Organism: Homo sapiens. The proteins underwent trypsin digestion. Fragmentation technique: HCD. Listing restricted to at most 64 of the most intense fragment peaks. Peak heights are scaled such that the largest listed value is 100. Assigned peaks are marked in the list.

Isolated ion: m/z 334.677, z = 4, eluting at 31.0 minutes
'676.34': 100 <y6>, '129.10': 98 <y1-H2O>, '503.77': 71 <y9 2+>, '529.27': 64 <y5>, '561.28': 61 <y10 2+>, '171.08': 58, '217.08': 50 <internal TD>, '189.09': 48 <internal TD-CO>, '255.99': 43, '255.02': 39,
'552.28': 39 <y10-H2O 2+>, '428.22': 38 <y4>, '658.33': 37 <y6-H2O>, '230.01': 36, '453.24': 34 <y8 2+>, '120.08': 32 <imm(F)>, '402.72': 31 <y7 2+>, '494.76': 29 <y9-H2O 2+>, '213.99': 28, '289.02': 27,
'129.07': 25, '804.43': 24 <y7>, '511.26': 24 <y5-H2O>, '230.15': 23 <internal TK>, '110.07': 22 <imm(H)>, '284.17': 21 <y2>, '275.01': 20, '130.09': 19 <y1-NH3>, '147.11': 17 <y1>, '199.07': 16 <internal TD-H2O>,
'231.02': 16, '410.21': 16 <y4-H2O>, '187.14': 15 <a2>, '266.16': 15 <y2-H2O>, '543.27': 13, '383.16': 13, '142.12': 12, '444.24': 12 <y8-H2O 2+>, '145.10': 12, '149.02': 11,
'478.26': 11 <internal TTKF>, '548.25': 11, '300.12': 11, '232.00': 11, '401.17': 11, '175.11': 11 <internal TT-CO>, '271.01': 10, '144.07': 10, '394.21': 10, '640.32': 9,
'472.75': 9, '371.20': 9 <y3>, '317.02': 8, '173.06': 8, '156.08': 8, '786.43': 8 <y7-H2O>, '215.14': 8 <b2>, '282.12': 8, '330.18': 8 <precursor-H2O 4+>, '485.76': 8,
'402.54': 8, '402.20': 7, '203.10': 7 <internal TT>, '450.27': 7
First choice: LTDTTKFTGSHK (prob. 99%)
Elemental formula: C58H94N16O20
Calculated mass: 1334.6830 Da
Share of listed intensity explained: 67%
Cleavages seen: 10 of 11
Protein: Tubulin polymerization-promoting protein (TPPP, O94811)
Residues: 166-177
Organism: Homo sapiens